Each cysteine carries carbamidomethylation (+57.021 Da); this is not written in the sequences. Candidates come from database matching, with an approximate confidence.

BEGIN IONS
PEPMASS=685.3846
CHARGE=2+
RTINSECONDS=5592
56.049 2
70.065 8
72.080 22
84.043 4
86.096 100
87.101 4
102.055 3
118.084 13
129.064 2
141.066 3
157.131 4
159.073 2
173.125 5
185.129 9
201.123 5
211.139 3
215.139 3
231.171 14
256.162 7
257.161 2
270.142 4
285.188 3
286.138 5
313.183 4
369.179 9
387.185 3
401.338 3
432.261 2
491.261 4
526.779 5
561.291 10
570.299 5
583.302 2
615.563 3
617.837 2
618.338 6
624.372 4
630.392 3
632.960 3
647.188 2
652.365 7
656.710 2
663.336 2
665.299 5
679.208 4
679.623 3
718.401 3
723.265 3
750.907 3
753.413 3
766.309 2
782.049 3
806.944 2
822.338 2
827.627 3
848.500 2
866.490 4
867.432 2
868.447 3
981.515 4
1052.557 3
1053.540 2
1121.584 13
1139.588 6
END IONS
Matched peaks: 118.084 is y1, 231.171 is y2, 718.401 is y7, 185.129 is b2, 256.162 is b3, 313.183 is b4, 652.365 is b7, 753.413 is b8, 866.490 is b9, 981.515 is b10, 1052.557 is b11, 1139.588 is b12, 848.500 is b9-H2O, 1121.584 is b12-H2O, 157.131 is a2, 285.188 is a4, 624.372 is a7, 129.064 is internal-AG, 201.123 is internal-SL, 215.139 is internal-IT, 387.185 is internal-LDAS, 70.065 is immonium P, 72.080 is immonium V, 84.043 is immonium E-H2O, 86.096 is immonium L/I, 102.055 is immonium E, 87.101 is immonium L/I isotope
Proposed sequence: ALAGPEITLDASLV, 99%
Formula: C61H104N14O21
Calculated monoisotopic mass: 1368.7500 Da
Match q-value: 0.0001
Protein: Peroxiredoxin (osmC, I3R4D7)
Protein positions: 128-141
Neutral mass: 1368.755 Da
Order taken from the database: A1-L2, P5-I7

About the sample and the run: The specimen is from Haloferax mediterranei ATCC 33500. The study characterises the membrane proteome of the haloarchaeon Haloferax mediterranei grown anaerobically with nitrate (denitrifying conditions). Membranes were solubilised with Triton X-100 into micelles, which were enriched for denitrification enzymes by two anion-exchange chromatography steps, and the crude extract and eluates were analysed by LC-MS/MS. The sample: strain: R-4 (ATCC 33500); material: membrane fraction (detergent micelles); genotype: wild type; treatment: anaerobic with 50 mM nitrate (denitrifying); time: 6 days anaerobic incubation; medium: 20% salt water with 0.5% yeast extract; extract: Triton X-100 solubilised membrane proteins; method: reversed-phase peptide LC, positive ESI QTOF, Auto MS/MS. Protease for the digest: trypsin. The technique used to fragment the peptides was CID.